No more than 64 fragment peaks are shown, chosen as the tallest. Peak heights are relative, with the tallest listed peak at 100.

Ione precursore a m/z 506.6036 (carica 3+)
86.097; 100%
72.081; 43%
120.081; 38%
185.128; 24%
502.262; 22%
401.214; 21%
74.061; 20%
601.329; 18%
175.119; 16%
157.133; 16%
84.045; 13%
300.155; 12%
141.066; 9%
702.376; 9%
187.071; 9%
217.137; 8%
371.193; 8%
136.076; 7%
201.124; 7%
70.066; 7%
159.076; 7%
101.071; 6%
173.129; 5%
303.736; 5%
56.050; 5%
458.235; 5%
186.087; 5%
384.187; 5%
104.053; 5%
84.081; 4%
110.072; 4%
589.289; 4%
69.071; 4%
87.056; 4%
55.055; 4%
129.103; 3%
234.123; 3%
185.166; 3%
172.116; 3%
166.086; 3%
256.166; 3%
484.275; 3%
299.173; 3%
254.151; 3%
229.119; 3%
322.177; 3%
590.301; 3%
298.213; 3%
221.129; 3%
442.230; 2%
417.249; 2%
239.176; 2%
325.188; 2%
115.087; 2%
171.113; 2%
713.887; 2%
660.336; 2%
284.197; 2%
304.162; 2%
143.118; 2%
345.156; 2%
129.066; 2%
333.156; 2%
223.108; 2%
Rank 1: ADIALANFTVTPER (prob. 0.99)
Elemental formula: C67H108N18O22; Cleavages seen: 10 of 13; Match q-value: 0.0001; Observed mass: 1516.789 Da; Order not shown by the fragments: A1-D2, A6-F8
Ions assigned:
- immonium L/I, 86.10
- immonium V, 72.08
- immonium F, 120.08
- internal IA, 185.13
- y4, 502.26
- y3, 401.21
- immonium T, 74.06
- y5, 601.33
- y1, 175.12
- internal IA-CO, 157.13
- immonium E-H2O, 84.05
- b3, 300.16
- y6, 702.38
- b2, 187.07
- b4, 371.19
- internal TV, 201.12
- immonium P, 70.07
- a2, 159.08
- internal TV-CO, 173.13
- internal AN, 186.09
- y3-NH3, 384.19
- immonium N, 87.06
- internal ALA, 256.17
- b5, 484.28
- internal LAN, 299.17
- internal DI, 229.12
- internal IAL, 298.21
- y2, 304.16
- internal ANF, 333.16

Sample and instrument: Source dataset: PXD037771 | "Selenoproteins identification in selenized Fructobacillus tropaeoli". The sample originates from Fructobacillus tropaeoli. Cell-free extract separated by SEC (Superdex 200) with ICP-MS detection of Se; main peak collected, reduced (DTT), alkylated (iodoacetamide), trypsin digested on filter; nanoLC C18 90 min gradient, Q Exactive HF MS/MS. Experimental condition: strain: CRL 2034; material: cell-free extract; medium: MRSf; time: 24 h growth; extract: size-exclusion chromatography selenium peak fraction, trypsin digest. The enzyme used for digestion was trypsin. Tandem mass spectra were obtained on Q Exactive HF by means of HCD fragmentation.